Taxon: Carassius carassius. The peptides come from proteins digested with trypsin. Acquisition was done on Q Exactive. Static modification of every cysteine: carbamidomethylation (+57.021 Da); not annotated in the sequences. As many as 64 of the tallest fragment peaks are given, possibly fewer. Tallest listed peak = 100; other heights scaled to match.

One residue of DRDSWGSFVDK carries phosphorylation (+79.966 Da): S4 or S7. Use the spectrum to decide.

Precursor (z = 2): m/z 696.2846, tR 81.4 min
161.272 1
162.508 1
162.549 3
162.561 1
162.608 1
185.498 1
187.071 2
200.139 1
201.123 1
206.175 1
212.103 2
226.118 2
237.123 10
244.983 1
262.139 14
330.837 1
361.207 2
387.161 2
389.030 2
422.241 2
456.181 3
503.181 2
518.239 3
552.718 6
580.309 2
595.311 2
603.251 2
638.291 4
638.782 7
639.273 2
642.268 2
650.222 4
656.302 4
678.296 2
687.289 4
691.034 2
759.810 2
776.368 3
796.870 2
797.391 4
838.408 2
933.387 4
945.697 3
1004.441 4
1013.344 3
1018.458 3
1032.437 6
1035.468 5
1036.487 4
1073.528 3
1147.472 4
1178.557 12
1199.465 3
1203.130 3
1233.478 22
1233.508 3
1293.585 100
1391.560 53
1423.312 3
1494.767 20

It is S4, and not S7, that fits y5 at 595.311 and y7 at 838.408. The answer is S4, corresponding to DRDS(ph)WGSFVDK.

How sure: 0.99
Annotated peaks: {"262.139": "y2", "361.207": "y3", "387.161": "b3", "456.181": "b4-H3PO4", "595.311": "y5", "642.268": "b5-H3PO4", "687.289": "prec-H2O^2", "838.408": "y7", "933.387": "b8-H3PO4", "1013.344": "b8-H2O", "1032.437": "b9-H3PO4", "1147.472": "b10-H3PO4", "1178.557": "y10-H3PO4", "1391.560": "prec"}
Further peaks fit a co-eluting peptide: NDQEHHEDVEVGELLPNEDGTFQK/4 at m/z 695.57, with y3 422.241, y5 580.309, y9 1035.468, b10 1233.478